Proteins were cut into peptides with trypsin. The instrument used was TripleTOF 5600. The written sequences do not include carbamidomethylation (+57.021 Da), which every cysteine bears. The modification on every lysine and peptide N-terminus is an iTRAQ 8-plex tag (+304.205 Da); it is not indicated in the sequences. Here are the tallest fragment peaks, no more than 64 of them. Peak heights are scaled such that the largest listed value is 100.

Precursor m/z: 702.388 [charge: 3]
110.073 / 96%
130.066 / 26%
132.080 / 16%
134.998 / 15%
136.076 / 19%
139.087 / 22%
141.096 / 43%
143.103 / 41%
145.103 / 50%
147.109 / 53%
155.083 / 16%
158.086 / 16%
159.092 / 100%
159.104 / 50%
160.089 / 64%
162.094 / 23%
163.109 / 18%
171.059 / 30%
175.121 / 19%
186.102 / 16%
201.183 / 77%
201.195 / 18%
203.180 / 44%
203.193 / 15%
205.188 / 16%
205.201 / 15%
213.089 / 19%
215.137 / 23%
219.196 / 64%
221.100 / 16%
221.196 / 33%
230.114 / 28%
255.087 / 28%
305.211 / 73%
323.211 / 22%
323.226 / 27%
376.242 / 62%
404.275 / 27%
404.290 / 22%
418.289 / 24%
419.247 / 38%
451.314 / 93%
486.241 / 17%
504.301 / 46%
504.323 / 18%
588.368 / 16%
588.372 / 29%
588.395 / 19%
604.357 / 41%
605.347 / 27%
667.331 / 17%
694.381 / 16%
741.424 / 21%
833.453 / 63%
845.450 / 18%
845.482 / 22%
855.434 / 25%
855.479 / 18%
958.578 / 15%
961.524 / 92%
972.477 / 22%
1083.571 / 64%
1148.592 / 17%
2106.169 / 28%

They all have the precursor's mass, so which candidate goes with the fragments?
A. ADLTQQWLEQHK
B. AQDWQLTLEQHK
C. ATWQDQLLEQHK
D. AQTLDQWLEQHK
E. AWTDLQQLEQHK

Best fit: D
Matched b and y ions: 8 for A, 6 for B, 5 for C, 10 for D and 5 for E.

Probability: 99%
Fragment assignments:
imm. H: 110.073
imm. W: 159.092
whole tag: 305.211
b1: 376.242
y1: 451.314
b2: 504.301
y2: 588.372
b3: 605.347
y8^2: 694.381
b5: 833.453
y4: 845.482
y5: 958.578
b6: 961.524